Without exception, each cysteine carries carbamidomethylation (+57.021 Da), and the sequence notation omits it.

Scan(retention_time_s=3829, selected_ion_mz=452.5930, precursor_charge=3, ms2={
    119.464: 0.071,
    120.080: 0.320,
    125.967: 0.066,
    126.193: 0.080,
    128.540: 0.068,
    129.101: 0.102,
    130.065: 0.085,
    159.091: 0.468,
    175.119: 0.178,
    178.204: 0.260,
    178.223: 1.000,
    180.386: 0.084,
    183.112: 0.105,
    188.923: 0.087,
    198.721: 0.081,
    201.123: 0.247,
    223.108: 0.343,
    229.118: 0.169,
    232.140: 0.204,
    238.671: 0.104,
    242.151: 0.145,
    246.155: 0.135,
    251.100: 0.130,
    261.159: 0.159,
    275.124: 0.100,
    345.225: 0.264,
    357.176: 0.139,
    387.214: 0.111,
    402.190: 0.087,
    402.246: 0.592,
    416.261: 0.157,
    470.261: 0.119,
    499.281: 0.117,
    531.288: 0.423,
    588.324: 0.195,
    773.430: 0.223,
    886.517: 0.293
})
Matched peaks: 175.119 = y1 +R | 232.140 = y2 +G | 345.225 = y3 +I | 416.261 = y4 +A | 531.288 = y5 +D | 773.430 = y6 +K[GG] | 387.214 = y6 2+ | 886.517 = y7 +I | 229.118 = b2 +ID | 470.261 = b4 +IQ | 499.281 = y8-NH3 2+ | 201.123 = a2 | 242.151 = internal-AIG | 357.176 = internal-DIQ
Likeliest peptide: IDIQIK[GG]DAIGR
Reliability: very high, 98%
Lower-ranked matches: none
Calculated mass: 1354.7569 Da
Backbone bonds with an ion: 8 of 10
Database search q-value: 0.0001
Organism: Homo sapiens
Neutral mass: 1354.757 Da
Order not fixed by the main ion series: I1-D2, I3-Q4

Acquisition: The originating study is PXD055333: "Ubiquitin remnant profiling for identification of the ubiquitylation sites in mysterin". Taxon: Homo sapiens. The enzyme used for digestion was trypsin. MS/MS on Orbitrap Fusion Lumos, fragmentation by HCD.